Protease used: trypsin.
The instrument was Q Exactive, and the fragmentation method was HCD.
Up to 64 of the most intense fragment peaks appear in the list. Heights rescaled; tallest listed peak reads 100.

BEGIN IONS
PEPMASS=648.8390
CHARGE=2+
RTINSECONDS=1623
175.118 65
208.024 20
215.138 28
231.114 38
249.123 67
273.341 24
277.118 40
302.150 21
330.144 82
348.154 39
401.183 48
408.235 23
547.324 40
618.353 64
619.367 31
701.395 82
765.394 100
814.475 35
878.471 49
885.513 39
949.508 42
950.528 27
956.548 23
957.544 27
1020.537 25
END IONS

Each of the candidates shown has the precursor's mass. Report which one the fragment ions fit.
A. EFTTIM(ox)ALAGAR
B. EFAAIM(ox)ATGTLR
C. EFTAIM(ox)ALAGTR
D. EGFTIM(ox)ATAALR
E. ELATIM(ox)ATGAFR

B - EFAAIM(ox)ATGTLR. Looking at matched b and y ions, we get 3 for A, 9 for B, 3 for C, 1 for D and 1 for E.

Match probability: 90%
Peak labels: 765.394 y7, 330.144 b3-H2O, 701.395 y7-CH4SO, 249.123 a2, 175.118 y1, 618.353 y6, 878.471 y8, 401.183 b4-H2O, 949.508 y9, 547.324 y5, 277.118 b2, 348.154 b3, 885.513 y9-CH4SO, 814.475 y8-CH4SO, 215.138 internal TL, 957.544 y10-CH4SO+i, 1020.537 y10, 956.548 y10-CH4SO